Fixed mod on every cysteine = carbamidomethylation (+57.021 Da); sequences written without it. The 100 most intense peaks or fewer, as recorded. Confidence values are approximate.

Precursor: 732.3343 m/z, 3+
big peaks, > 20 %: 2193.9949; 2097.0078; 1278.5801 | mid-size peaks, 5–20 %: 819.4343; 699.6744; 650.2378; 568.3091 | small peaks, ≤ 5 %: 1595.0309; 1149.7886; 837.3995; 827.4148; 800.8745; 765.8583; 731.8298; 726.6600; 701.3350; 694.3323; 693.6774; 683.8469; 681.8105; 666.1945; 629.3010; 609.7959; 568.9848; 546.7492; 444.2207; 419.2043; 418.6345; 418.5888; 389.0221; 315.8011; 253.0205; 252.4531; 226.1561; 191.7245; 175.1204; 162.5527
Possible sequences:
* KPDGVAPAT(ph)PNTEHAGQPGDR, probability 90%
Elemental formula: C88H140N29O35P
Precursor mass error: +0.3 ppm
Backbone bonds with an ion: 7 of 20
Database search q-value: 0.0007
Neutral mass: 2193.981 Da
Residues whose order the peaks leave open: K1-P2, D3-A6, P7-T9, P10-E13, H14-A15, G16-Q17, P18-D20
Ions assigned:
- y1+, 175.12
- y4+, 444.22
- y6+, 629.30
- y8+, 837.40
- y8++, 419.20
- y12+, 1278.58
- b2+, 226.16
- b6+, 568.31
- y16-H3PO4++, 800.87
- b9-H3PO4+, 819.43
- b17-H3PO4++, 827.41
- precursor-H3PO4+++, 699.67
- precursor-NH3+++, 726.66

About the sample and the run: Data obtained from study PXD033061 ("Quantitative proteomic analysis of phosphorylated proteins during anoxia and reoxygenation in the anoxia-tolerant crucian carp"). Origin (species): Carassius carassius. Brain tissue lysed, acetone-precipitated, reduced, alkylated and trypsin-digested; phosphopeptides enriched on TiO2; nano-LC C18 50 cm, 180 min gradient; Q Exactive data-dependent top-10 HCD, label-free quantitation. Sample details: material: brain; extract: phosphopeptides (TiO2 enrichment). The protein sample was treated with trypsin for digestion. Acquisition was done on Q Exactive.